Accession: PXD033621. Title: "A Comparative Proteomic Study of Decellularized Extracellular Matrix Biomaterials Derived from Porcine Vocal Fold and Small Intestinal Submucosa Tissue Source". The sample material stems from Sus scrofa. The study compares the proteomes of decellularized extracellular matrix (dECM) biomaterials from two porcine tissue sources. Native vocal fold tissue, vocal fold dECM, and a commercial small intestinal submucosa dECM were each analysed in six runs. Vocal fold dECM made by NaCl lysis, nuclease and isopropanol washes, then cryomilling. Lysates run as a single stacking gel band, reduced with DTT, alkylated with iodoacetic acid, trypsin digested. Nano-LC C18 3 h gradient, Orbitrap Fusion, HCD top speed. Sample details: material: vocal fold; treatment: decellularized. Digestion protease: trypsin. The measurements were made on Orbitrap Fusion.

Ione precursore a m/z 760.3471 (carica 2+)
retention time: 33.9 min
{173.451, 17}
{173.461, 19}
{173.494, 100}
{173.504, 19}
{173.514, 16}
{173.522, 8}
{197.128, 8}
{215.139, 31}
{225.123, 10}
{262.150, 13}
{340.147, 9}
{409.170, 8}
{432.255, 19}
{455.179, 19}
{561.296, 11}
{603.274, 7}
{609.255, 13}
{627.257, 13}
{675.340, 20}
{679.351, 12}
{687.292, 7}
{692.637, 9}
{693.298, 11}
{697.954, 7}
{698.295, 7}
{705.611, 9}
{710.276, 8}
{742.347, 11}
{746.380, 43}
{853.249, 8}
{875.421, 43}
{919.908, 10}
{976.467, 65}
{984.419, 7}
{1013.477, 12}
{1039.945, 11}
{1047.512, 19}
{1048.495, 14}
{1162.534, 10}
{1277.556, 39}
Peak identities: 262.150 = y2, 432.255 = y4, 561.296 = y5, 675.340 = y6, 746.380 = y7, 875.421 = y8, 976.467 = y9, 1047.512 = y10, 1162.534 = y11, 1277.556 = y12, 225.123 = b2-H2O, 340.147 = b3-H2O, 455.179 = b4-H2O, 627.257 = b6-H2O, 215.139 = a2
Call: ELDDATEANEGLSR 0.99
Chemical formula: C60H98N18O28 | Calculated mass: 1518.6798 Da | Share of listed intensity explained: 50% | Cleavages seen: 10 of 13 | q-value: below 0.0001 | Residues whose order the peaks leave open: E1-L2, G11-L12, S13-R14